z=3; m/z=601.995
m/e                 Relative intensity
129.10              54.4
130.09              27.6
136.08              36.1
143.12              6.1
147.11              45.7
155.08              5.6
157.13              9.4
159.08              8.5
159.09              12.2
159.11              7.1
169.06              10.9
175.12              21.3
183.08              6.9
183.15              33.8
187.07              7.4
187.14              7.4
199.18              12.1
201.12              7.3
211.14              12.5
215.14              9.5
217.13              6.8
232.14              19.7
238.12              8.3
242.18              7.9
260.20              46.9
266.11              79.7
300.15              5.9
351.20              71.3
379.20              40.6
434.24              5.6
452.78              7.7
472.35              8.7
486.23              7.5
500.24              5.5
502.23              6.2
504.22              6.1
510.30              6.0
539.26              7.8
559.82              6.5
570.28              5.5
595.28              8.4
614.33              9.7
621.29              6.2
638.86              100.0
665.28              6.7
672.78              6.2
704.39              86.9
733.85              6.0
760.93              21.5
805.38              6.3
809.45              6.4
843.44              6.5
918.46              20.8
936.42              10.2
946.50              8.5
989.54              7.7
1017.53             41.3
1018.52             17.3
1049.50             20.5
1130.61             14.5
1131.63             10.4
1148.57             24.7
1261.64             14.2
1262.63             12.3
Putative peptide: EGPLMASVDRFELVIK
Reliability: confident
Alternatives: none
Molecular formula: C81H134N20O24S
Calculated mass: 1802.9601 Da
Cleavages seen: 8 of 15
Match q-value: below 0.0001
Source protein: Amidohydrolase (BATR1942_20570, A0ABM5M493)
Protein's organism: Bacillus atrophaeus
Observed mass: 1802.963 Da
Residues whose order the peaks leave open: E1-G2, A6-D9, R10-E12, L13-V14
Ion assignments:
- y1-H2O, 129.10
- y1-NH3, 130.09
- y1, 147.11
- int GP, 155.08
- a2, 159.08
- b2-H2O, 169.06
- int PL-CO, 183.15
- b2, 187.07
- int PL, 211.14
- y2-H2O, 242.18
- y2, 260.20
- b3-H2O, 266.11
- b4-H2O, 379.20
- y7^2+, 452.78
- y4, 472.35
- y11^2+, 638.86
- y12^2+, 704.39
- y13^2+, 760.93
- y14^2+, 809.45

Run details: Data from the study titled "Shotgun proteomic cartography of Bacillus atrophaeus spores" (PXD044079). Taxonomy: Bacillus atrophaeus ATCC 9372. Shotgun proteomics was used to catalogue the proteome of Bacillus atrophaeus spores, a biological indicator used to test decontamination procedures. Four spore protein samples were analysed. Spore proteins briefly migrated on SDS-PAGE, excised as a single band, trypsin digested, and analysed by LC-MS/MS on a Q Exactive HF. Experimental condition: strain: ATCC 9372; material: spores; extract: SDS-PAGE single band, trypsin digest. The proteins had been digested by trypsin. Spectra from Q Exactive HF.